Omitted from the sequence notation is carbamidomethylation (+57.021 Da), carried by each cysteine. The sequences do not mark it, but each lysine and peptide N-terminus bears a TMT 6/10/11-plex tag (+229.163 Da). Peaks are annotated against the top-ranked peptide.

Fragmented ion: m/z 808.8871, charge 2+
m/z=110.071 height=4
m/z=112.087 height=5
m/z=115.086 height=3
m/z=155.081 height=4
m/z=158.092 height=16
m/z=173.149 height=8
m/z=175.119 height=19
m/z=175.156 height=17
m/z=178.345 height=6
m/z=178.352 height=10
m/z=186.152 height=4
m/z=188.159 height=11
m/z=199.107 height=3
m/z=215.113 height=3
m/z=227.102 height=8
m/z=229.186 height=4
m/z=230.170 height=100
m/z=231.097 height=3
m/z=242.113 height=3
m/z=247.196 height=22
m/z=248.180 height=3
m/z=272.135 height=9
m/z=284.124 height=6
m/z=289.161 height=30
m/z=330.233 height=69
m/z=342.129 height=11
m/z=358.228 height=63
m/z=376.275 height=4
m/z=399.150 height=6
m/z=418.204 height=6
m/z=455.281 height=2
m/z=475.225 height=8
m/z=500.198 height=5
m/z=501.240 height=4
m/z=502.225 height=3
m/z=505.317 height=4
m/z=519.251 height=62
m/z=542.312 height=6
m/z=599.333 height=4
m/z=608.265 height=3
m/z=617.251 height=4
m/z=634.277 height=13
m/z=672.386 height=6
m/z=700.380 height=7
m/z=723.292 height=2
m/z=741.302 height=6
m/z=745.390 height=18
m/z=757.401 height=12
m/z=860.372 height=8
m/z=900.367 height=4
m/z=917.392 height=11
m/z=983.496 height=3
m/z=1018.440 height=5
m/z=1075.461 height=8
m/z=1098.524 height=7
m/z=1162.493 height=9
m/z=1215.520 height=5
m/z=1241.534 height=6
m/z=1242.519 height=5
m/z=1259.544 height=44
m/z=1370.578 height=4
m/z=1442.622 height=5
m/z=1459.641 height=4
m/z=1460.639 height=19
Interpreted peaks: R-NH3 immonium 112.087, internal GP 155.081, y1-NH3 158.092, y1 175.119, internal PE-CO 199.107, y2-NH3 215.113, internal PE 227.102, intact tag 230.170, internal TE 231.097, internal PSG 242.113, y3-NH3 272.135, internal GPE 284.124, y3 289.161, a1 330.233, internal PED 342.129, b1 358.228, internal GPED 399.150, y4 418.204, b2 455.281, y5-H2O 501.240, y5-NH3 502.225, y5 519.251, b3 542.312, b4 599.333, y6-NH3 617.251, y6 634.277, a5 672.386, b5 700.380, b6 757.401, y8 860.372, y9-NH3 900.367, y9 917.392, b8 983.496, y10 1018.440, y11 1075.461, b9 1098.524, y12 1162.493, y13-H2O 1241.534, y13-NH3 1242.519, y13 1259.544
Shortlist:
1. QPSGTGPEDTEGGR (confidence 99%)
Elemental formula: C62[13C]4H106N19[15N]O27
Intensity explained: 77%
From protein: Microtubule-associated protein tau (MAPT, P10636)
Residues: 169-182
Neutral mass: 1615.760 Da
Residues whose order the peaks leave open: P7-E8

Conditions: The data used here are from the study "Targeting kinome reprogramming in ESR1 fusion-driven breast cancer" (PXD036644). The study's record names Homo sapiens and Mus musculus. Experimental condition: material: patient-derived xenograft tumor; clinical group: ER-positive breast cancer; fraction: 04. Proteolysis was carried out with trypsin. The instrument was LTQ Orbitrap, and the fragmentation method was HCD.